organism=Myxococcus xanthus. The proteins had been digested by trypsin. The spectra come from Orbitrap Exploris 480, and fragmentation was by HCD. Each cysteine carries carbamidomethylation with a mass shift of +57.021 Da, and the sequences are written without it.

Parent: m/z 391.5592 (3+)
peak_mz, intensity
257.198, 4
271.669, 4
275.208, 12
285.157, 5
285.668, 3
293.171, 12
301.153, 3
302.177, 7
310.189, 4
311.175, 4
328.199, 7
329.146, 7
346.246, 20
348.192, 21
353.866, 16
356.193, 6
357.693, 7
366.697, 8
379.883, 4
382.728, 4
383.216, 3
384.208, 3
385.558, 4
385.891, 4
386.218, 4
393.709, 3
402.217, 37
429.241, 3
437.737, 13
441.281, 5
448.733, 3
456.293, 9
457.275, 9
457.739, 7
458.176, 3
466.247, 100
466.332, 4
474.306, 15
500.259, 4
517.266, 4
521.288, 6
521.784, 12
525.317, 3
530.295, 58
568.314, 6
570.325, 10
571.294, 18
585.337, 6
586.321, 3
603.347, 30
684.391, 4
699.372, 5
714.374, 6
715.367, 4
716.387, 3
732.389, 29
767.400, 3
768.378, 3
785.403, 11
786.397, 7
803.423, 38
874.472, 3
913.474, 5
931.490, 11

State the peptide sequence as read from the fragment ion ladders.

The precursor, m/z 391.5592 with charge state 3+, has neutral mass 1171.656 Da.

y ions: C-terminus first, starting mass water plus a proton (19.018):
y2 275.208: +256.190 = possibly K + K
y3 346.246: +71.038 = A
y4 474.306: +128.060 = Q
y5 603.347: +129.041 = E
y6 732.389: +129.042 = E
y7 803.423: +71.034 = A
y8 874.472: +71.049 = A
y9 931.490: +57.018 = G
Subtract the last y ion from the whole peptide (MH+): 241.17 = possibly K + L/I

We read the b series from the N-terminus, starting from a proton (1.007):
b(n) 441.281: +440.274 = a gap (residues unknown)
b(n) 570.325: +129.044 = E
b(n) 699.372: +129.047 = E

So far the sequence reads (241.17 Da)GAAEEQA(256.190 Da), with masses in place of the unread parts.

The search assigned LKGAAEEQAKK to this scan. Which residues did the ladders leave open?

- LK: calculated 241.179, observed 241.17
- KK: calculated 256.190, observed 256.190
Whole peptide: calculated 1171.656 Da, measured 1171.656.

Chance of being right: 99%
What each peak is: 257.198: y2-H2O, 275.208: y2, 285.668: b6++, 293.171: y5-H2O++, 302.177: y5++, 328.199: int(QAK), 329.146: int(EQA), 346.246: y3, 353.866: y10+++, 357.693: y6-H2O++, 366.697: y6++, 385.558: parent-H2O+++, 385.891: parent-NH3+++, 393.709: y7-NH3++, 402.217: y7++, 437.737: y8++, 441.281: b5, 456.293: y4-H2O, 457.275: y4-NH3, 457.739: y9-NH3++, 466.247: y9++, 474.306: y4, 521.288: y10-H2O++, 521.784: y10-NH3++, 530.295: y10++, 570.325: b6, 585.337: y5-H2O, 586.321: y5-NH3, 603.347: y5, 699.372: b7, 714.374: y6-H2O, 715.367: y6-NH3, 732.389: y6, 786.397: y7-NH3, 803.423: y7, 874.472: y8, 913.474: y9-H2O, 931.490: y9